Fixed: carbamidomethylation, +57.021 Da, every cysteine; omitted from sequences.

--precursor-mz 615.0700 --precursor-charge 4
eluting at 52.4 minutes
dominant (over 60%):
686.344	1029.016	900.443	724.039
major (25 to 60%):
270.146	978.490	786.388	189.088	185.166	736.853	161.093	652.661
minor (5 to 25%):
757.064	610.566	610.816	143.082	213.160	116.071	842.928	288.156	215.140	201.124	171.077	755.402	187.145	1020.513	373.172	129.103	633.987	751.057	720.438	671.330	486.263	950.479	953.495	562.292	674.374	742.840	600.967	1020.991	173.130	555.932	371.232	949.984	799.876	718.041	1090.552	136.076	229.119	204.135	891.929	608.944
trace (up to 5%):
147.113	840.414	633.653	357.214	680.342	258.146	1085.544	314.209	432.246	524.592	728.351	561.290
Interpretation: STVITGVDIVMNHHLQETSFTK
Probability: 99%
Other possibilities: none found
PTMs: none; Molecular formula: C107H173N29O35S; Mass error: +5.7 ppm; Matched intensity: 87%; Cleavages seen: 14 of 21; Protein: Translationally-controlled tumor protein (TPT1, P13693); Residues: 64-85; Species: Homo sapiens; Order taken from the database: S1-T2, N12-H13, Q16-T21
Matched peaks: [(116.07, "y2-NH3++"), (129.10, "y1-H2O+"), (147.11, "y1+"), (161.09, "a2+"), (171.08, "b2-H2O+"), (173.13, "TV-CO internal"), (185.17, "VI-CO internal"), (187.15, "IT-CO internal"), (189.09, "b2+"), (201.12, "TV internal"), (213.16, "VI internal"), (215.14, "IT internal"), (229.12, "DI internal"), (258.15, "TGV internal"), (270.15, "b3-H2O+"), (288.16, "b3+"), (314.21, "TVI internal"), (371.23, "VITG internal"), (373.17, "TGVD internal"), (524.59, "y13+++"), (562.29, "y14+++"), (610.57, "prec-H2O++++"), (610.82, "prec-NH3++++"), (633.65, "y16+++"), (633.99, "y16+++ isotope"), (652.66, "y17+++"), (671.33, "y11++"), (686.34, "y18+++"), (724.04, "y19+++"), (736.85, "y12++"), (755.40, "b8-H2O+"), (757.06, "y20+++"), (786.39, "y13++"), (840.41, "y7+"), (842.93, "y14++"), (891.93, "y15-NH3++"), (900.44, "y15++"), (949.98, "y16++"), (950.48, "y16++ isotope"), (953.50, "y8+"), (978.49, "y17++"), (1029.02, "y18++"), (1085.54, "y19++"), (1090.55, "y9+")]

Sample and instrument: The sample was sourced from Homo sapiens. Fragmented using HCD.